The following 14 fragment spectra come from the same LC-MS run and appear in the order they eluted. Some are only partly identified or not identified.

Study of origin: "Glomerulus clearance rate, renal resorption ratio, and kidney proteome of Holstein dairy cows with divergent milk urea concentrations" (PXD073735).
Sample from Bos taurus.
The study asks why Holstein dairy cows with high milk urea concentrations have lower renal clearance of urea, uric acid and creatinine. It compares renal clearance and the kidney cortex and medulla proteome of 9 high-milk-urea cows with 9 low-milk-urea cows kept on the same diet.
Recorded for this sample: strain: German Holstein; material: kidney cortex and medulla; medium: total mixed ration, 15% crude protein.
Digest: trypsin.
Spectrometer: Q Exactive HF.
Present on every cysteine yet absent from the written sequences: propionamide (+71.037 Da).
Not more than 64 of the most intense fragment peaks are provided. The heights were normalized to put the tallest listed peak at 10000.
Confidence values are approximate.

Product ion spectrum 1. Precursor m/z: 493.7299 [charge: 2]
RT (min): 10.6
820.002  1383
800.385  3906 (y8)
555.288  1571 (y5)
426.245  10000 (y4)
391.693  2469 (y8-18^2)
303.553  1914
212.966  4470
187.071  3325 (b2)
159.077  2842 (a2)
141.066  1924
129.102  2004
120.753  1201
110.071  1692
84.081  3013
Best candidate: ADSGTEPGPR
Confidence: fairly high

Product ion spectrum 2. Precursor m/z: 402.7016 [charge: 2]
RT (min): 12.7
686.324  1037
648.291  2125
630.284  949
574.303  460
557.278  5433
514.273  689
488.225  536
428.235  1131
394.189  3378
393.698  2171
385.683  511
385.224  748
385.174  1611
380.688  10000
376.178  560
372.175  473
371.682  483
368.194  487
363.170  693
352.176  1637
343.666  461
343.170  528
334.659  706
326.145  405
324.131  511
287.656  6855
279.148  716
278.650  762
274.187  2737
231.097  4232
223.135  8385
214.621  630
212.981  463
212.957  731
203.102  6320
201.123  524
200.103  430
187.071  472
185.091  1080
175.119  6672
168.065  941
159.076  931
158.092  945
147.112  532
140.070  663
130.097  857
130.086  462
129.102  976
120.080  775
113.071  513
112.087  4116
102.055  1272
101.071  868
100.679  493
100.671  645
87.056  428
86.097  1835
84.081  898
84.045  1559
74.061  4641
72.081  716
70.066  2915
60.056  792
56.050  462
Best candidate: none found

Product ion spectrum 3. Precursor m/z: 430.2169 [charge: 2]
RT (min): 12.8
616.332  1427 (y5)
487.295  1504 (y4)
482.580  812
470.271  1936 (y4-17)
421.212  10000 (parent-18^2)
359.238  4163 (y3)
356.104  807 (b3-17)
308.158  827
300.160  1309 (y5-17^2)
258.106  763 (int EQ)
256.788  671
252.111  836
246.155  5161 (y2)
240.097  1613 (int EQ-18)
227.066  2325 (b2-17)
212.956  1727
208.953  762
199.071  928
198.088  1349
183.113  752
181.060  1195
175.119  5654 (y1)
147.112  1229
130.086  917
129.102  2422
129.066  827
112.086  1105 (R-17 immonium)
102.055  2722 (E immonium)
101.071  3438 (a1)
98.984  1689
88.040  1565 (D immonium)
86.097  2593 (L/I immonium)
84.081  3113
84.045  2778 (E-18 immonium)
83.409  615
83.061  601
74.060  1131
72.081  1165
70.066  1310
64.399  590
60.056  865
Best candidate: QDEQLAR
Confidence: fairly high

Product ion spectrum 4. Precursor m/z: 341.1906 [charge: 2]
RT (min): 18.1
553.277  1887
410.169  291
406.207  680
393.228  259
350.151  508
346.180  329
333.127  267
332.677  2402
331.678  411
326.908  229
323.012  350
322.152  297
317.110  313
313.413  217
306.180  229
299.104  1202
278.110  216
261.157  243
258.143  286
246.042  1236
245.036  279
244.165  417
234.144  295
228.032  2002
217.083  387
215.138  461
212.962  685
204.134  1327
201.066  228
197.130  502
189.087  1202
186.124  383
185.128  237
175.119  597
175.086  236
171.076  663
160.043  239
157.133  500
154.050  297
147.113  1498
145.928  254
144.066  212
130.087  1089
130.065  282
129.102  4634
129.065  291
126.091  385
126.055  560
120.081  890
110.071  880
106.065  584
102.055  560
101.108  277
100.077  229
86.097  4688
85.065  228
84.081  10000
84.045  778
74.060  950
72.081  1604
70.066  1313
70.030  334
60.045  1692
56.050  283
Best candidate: not identified

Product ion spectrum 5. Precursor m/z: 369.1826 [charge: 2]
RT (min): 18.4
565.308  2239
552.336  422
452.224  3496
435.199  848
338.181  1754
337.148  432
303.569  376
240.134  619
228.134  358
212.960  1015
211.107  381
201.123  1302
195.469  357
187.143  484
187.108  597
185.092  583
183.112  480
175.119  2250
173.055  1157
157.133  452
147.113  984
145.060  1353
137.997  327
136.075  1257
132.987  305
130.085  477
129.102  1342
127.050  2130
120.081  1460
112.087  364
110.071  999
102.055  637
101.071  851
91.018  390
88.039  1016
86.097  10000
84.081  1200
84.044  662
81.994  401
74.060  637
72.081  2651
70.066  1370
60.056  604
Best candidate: none found

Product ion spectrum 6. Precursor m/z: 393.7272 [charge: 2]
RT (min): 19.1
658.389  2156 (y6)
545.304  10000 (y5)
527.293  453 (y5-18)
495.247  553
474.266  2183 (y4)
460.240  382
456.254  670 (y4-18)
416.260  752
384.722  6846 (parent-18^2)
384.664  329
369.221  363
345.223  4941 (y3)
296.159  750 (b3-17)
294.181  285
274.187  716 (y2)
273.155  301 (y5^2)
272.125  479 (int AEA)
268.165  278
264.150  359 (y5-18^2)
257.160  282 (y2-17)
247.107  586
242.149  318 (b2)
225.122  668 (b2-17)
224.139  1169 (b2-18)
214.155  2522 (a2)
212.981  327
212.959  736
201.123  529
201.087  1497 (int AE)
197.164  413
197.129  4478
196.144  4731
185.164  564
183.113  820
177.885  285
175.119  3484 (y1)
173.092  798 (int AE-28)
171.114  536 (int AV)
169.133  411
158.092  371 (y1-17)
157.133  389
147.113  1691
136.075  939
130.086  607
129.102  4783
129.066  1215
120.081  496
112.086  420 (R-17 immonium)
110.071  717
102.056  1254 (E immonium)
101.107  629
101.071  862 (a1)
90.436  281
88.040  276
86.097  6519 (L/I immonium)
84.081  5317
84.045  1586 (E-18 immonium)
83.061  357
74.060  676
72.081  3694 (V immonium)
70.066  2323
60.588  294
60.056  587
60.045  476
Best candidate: QIAEAVR
Confidence: fairly high

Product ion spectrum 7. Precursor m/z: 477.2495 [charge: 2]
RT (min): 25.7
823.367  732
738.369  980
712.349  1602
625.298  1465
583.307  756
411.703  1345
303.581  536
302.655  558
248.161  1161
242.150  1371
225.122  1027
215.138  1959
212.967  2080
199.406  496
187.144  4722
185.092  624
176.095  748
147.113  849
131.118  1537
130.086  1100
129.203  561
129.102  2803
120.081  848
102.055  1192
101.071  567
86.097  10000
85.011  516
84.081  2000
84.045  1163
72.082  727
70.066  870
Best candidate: not identified

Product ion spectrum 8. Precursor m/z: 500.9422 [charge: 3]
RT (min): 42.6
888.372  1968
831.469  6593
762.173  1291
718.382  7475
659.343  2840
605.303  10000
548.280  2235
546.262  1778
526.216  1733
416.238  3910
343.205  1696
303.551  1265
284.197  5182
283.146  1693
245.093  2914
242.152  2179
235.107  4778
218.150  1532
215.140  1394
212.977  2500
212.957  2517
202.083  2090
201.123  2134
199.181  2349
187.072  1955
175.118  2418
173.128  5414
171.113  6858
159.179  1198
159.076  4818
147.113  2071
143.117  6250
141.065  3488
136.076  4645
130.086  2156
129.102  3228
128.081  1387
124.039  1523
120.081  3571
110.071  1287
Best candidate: no peptide assigned

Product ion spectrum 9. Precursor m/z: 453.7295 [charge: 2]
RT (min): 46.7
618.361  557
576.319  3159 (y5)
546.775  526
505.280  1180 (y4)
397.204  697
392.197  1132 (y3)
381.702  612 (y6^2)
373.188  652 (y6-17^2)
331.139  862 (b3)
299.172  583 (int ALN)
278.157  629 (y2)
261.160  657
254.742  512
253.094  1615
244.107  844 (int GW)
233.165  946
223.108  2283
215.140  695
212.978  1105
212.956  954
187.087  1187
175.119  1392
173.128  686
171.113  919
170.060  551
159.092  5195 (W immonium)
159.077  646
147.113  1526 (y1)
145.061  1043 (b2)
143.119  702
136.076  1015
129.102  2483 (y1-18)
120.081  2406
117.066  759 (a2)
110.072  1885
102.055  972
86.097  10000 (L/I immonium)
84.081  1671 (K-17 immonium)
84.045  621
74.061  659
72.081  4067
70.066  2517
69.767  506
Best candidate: SGWALNMK
Confidence: fairly high

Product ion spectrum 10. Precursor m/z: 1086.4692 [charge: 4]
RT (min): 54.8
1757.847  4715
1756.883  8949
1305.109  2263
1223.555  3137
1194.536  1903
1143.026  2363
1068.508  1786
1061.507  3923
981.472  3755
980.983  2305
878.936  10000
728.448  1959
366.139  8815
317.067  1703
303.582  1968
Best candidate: no reliable match

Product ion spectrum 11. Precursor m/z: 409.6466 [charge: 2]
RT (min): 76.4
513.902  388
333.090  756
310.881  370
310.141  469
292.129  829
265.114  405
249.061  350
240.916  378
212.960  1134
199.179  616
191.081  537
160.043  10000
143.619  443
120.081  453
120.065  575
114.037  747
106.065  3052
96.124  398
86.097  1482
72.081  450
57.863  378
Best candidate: not identified

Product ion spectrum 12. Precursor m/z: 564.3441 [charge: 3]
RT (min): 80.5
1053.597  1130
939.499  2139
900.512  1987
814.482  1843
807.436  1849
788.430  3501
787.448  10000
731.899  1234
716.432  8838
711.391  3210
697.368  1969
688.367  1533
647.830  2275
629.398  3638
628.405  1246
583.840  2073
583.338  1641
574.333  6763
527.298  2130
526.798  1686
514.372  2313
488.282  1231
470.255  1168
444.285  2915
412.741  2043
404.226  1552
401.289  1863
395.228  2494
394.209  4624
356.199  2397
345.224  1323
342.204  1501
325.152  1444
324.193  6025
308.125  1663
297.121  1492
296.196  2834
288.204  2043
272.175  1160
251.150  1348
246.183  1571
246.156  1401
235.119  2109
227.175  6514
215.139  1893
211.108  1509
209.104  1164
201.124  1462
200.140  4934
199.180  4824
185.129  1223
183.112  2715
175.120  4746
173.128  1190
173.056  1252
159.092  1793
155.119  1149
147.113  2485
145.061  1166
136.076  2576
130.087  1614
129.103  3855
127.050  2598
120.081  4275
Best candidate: not identified

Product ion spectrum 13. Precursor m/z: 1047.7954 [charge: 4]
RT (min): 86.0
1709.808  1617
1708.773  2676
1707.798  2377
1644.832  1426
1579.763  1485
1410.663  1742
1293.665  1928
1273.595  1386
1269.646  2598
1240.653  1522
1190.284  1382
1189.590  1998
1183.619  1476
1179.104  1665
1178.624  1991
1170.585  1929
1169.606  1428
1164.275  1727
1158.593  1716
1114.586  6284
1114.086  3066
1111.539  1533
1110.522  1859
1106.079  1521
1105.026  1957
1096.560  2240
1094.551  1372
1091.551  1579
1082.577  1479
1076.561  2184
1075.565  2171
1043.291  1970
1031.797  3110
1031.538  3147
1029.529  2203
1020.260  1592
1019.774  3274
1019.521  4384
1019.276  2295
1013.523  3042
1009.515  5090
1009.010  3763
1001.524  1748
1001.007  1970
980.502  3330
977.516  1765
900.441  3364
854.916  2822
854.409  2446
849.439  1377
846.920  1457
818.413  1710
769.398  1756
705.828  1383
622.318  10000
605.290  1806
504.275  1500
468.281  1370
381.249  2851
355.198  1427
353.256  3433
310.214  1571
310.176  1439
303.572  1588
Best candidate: none found

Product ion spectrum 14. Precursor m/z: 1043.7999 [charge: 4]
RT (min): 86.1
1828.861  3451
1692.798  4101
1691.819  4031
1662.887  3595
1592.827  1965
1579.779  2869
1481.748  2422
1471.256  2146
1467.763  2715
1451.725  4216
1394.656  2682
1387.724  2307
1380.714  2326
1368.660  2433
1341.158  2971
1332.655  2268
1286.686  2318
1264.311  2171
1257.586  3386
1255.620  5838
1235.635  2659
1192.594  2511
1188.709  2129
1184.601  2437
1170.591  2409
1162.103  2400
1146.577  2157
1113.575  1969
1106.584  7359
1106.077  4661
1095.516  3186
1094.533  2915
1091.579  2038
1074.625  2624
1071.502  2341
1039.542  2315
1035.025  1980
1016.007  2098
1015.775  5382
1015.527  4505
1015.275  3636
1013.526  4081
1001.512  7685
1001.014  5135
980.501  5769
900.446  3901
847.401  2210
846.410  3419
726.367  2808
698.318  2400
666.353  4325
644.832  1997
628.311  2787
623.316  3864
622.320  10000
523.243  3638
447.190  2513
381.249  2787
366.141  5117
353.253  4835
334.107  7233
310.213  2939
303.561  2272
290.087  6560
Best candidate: no peptide assigned